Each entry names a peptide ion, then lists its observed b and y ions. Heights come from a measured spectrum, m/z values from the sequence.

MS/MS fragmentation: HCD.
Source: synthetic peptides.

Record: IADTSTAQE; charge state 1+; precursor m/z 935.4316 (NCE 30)
185.128=440 [b2]
276.119=999 [y2]
300.155=659 [b3]
347.156=480 [y3]
401.203=949 [b4]
448.204=490 [y4]
488.235=250 [b5]
535.236=270 [y5]
589.283=440 [b6]
660.320=490 [b7]
788.378=290 [b8]

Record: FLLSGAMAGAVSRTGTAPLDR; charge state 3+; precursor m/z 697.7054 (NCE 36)
175.119=519 [y1]
261.160=470 [b2]
290.146=30 [y2]
374.244=30 [b3]
500.283=100 [y4]
537.289=30 [y10++]
571.320=30 [y5]
586.823=30 [y11++]
622.341=30 [y12++]
650.852=210 [y13++]
686.371=210 [y14++]
729.389=50 [y7]
751.891=200 [y15++]
787.409=140 [y16++]
815.920=519 [y17++]
830.437=90 [y8]
859.436=999 [y18++]
915.978=749 [y19++]
972.520=40 [y20++]
1916.990=20 [b20]

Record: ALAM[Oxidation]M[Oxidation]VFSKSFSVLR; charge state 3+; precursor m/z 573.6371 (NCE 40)
175.119=999 [y1]
185.128=400 [b2]
256.166=50 [b3]
288.203=130 [y2]
387.271=70 [y3]
403.201=70 [b4]
418.753=30 [y7++]
462.269=60 [y8++]
474.303=260 [y4]
535.803=100 [y9++]
585.338=100 [y10++]
621.372=240 [y5]
658.855=80 [y11++]
708.404=599 [y6]
732.373=50 [y12++]
767.891=40 [y13++]
836.499=170 [y7]
923.531=410 [y8]
1070.599=460 [y9]
1169.668=160 [y10]

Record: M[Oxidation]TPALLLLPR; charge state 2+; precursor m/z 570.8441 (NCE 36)
175.119=410 [y1]
249.090=180 [b2]
272.172=190 [y2]
385.256=120 [y3]
446.803=80 [y8++]
498.340=230 [y4]
611.424=529 [y5]
724.508=360 [y6]
795.545=230 [y7]
892.598=999 [y8]

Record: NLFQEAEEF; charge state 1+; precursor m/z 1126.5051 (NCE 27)
166.086=50 [y1]
228.134=699 [b2]
295.129=80 [y2]
375.203=979 [b3]
424.171=50 [y3]
495.209=60 [y4]
503.261=509 [b4]
624.251=100 [y5]
632.304=999 [b5]
703.341=679 [b6]
752.310=250 [y6]
832.384=509 [b7]
899.378=120 [y7]
961.426=270 [b8]

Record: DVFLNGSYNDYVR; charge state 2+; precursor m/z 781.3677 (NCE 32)
175.119=140 [y1]
215.103=649 [b2]
274.187=50 [y2]
362.171=480 [b3]
415.196=10 [y6++]
437.251=210 [y3]
475.255=40 [b4]
552.278=70 [y4]
646.320=20 [b6]
666.321=150 [y5]
829.384=210 [y6]
916.416=190 [y7]
973.437=629 [y8]
1087.480=999 [y9]
1200.564=310 [y10]
1347.633=120 [y11]